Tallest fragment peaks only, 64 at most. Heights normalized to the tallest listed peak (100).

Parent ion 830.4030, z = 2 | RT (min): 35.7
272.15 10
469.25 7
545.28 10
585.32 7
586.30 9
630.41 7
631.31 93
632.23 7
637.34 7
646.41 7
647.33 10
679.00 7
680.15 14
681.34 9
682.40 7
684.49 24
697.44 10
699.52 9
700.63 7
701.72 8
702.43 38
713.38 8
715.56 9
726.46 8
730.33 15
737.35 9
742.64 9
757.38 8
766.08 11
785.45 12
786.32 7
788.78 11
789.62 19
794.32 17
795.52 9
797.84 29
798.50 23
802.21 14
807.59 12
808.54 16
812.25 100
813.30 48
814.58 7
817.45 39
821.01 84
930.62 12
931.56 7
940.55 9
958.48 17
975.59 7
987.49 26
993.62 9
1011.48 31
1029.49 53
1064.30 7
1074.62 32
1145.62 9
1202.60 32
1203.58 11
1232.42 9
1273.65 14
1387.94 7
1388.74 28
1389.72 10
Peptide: VSVTAGASGLDAPM(+15.99)DPR (near certain)
Calculated monoisotopic mass: 1658.7934 Da; Bonds covered: 11 of 16; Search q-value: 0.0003; Measured neutral mass: 1658.791 Da
Peak annotations:
272.15 10 y(2)
469.25 7 ?
545.28 10 ?
585.32 7 ?
586.30 9 b(7)
630.41 7 ?
631.31 93 y(5)
632.23 7 y(5) isotope
637.34 7 y(13)^2
646.41 7 ?
647.33 10 ?
679.00 7 y(14)-H2O^2
680.15 14 ?
681.34 9 ?
682.40 7 ?
684.49 24 ?
697.44 10 ?
699.52 9 ?
700.63 7 ?
701.72 8 ?
702.43 38 y(6)
713.38 8 b(9)-NH3
715.56 9 ?
726.46 8 ?
730.33 15 b(9)
737.35 9 y(15)^2
742.64 9 ?
757.38 8 ?
766.08 11 ?
785.45 12 ?
786.32 7 ?
788.78 11 ?
789.62 19 ?
794.32 17 ?
795.52 9 ?
797.84 29 ?
798.50 23 ?
802.21 14 ?
807.59 12 ?
808.54 16 ?
812.25 100 ?
813.30 48 ?
814.58 7 ?
817.45 39 y(7)
821.01 84 prec-H2O^2
930.62 12 y(8)
931.56 7 y(8) isotope
940.55 9 b(11)-H2O
958.48 17 b(11)
975.59 7 ?
987.49 26 y(9)
993.62 9 ?
1011.48 31 b(12)-H2O
1029.49 53 b(12)
1064.30 7 ?
1074.62 32 y(10)
1145.62 9 y(11)
1202.60 32 y(12)
1203.58 11 y(12) isotope
1232.42 9 ?
1273.65 14 y(13) or b(14)
1387.94 7 ?
1388.74 28 b(15)
1389.72 10 b(15) isotope

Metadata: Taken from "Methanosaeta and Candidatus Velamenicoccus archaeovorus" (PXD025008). Sample details: run type: fraction series; organism: Methanosaeta and Candidatus Velamenicoccus archaeovorus (enrichment culture); material: cells; medium: methanogenic medium with limonene as carbon source; fraction: gel slice 10. Protease for the digest: trypsin. Acquisition details: instrument LTQ Orbitrap Velos, fragmentation CID. The fragment scans are low resolution (about ±0.5 m/z).